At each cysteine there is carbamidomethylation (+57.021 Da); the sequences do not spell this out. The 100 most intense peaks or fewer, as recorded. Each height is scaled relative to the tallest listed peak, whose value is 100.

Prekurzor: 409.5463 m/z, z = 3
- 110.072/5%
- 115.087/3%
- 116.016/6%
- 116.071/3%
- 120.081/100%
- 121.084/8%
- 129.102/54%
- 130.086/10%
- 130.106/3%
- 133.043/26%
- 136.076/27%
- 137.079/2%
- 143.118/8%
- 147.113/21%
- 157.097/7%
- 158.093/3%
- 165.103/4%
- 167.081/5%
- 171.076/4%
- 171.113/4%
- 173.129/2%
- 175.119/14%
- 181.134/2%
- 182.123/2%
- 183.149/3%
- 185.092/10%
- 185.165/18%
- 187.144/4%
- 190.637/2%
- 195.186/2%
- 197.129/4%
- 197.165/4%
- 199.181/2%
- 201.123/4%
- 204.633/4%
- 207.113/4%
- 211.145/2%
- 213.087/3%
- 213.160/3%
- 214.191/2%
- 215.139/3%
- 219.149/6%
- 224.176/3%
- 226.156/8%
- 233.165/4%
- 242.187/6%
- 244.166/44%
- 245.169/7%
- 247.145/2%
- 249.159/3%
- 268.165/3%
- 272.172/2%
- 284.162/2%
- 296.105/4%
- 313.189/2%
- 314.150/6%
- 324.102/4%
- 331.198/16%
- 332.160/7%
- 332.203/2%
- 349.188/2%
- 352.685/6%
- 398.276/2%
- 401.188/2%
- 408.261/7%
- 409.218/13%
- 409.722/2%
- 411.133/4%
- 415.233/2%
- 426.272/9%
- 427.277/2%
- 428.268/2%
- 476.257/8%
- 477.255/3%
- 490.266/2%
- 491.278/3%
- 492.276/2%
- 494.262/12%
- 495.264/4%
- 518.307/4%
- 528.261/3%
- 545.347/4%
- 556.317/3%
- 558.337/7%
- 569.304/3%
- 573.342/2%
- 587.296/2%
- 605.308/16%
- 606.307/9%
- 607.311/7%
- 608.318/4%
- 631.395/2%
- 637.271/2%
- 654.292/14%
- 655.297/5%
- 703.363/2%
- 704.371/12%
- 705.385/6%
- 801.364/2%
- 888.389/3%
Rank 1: KIPSFCYSPK
ID confidence: 99%
Also possible: none in contention
Formula: C57H87N13O15S
Precursor mass error: +0.4 ppm
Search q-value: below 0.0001
Organism: Homo sapiens
Precursor neutral mass: 1225.617 Da
Identified fragments: 120.081 is immonium F, 121.084 is immonium F 13C, 129.102 is y1-18, 130.086 is y1-17, 130.106 is y1-18 13C, 133.043 is immonium C(cam), 136.076 is immonium Y, 137.079 is immonium Y 13C, 147.113 is y1, 157.097 is y3-18^2+, 167.081 is int(PS-18), 183.149 is int(IP-28), 185.092 is int(PS), 204.633 is b4-18^2+, 211.145 is int(IP), 214.191 is a2, 224.176 is b2-18, 226.156 is y2-18, 242.187 is b2, 244.166 is y2, 245.169 is y2 13C, 296.105 is int(CY-28), 313.189 is y3-18, 314.150 is int(PSF-18), 324.102 is int(CY), 331.198 is y3, 332.160 is int(PSF), 332.203 is y3 13C, 398.276 is a4, 401.188 is y6^2+, 411.133 is int(CYS), 426.272 is b4, 427.277 is b4 13C, 494.262 is y4, 495.264 is y4 13C, 545.347 is a5, 556.317 is b5-17, 573.342 is b5, 637.271 is y5-17, 654.292 is y5, 655.297 is y5 13C, 801.364 is y6, 888.389 is y7

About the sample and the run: The analysed material came from Homo sapiens. Proteolysis: trypsin. The peptides were measured on Q Exactive HF.